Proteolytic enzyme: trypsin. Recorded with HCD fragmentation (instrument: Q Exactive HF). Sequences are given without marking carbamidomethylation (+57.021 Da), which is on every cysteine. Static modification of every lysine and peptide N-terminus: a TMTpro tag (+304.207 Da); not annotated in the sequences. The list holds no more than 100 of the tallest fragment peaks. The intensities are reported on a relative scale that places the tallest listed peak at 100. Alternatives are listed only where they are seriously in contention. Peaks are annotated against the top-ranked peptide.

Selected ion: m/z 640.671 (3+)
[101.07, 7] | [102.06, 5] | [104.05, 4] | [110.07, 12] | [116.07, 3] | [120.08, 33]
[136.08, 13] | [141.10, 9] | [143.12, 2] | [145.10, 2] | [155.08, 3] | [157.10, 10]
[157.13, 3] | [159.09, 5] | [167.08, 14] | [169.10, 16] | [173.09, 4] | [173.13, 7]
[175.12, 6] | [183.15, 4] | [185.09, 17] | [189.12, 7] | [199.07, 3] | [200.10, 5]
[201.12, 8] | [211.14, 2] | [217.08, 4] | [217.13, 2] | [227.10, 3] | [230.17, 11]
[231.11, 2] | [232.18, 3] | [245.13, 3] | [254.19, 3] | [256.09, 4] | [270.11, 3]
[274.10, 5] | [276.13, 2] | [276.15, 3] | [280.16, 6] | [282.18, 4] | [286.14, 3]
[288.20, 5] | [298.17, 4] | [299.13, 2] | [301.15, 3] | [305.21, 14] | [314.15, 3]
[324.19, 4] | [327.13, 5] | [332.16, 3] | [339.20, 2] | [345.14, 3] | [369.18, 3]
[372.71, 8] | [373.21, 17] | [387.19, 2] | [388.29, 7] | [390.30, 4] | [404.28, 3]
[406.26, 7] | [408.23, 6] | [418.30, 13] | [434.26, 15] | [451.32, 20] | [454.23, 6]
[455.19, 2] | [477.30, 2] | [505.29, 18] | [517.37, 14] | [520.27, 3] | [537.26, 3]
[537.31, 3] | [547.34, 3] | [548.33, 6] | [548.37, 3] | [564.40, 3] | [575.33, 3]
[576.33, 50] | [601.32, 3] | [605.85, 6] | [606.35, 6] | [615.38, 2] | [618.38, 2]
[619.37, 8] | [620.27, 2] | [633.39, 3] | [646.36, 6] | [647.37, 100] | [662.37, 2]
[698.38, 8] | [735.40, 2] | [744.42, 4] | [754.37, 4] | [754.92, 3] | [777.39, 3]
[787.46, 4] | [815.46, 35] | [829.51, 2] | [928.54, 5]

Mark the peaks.
189.12 -> y2, 276.15 -> y3, 373.21 -> y4, 520.27 -> y5, 434.26 -> b1, 505.29 -> b2, 576.33 -> b3, 647.37 -> b4, 744.42 -> b5, 815.46 -> b6, 928.54 -> b7, 406.26 -> a1, 477.30 -> a2, 548.33 -> a3, 619.37 -> a4, 787.46 -> a6, 141.10 -> int AP-28, 145.10 -> int TA-28, 155.08 -> int TA-18, 157.10 -> int PS-28, 167.08 -> int PS-18, 169.10 -> int AP, 173.09 -> int TA, 173.13 -> int SL-28, 185.09 -> int PS, 199.07 -> int DT-18, 200.10 -> int AQ, 201.12 -> int SL, 217.08 -> int DT, 217.13 -> int FP-28, 245.13 -> int FP, 256.09 -> int GDT-18, 274.10 -> int GDT, 276.13 -> int QF, 280.16 -> int PSL-18, 282.18 -> int PAI, 286.14 -> int IGD, 298.17 -> int PSL, 301.15 -> int TAQ, 314.15 -> int FPS-18, 332.16 -> int FPS, 339.20 -> int PAIG, 345.14 -> int GDTA, 387.19 -> int IGDT, 454.23 -> int PAIGD, 101.07 -> Q immonium, 102.06 -> E immonium, 120.08 -> F immonium, 305.21 -> whole tag

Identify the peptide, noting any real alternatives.
EAAAPAIGDTAQFPSLG
Confidence in the match: high, 99%

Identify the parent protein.
RGG repeats nuclear RNA binding protein C (RGGC, Q9LVT8), residues 341 to 357.

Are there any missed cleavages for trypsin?
It has none.

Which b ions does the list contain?
b1, b2, b3, b4, b5, b6 and b7.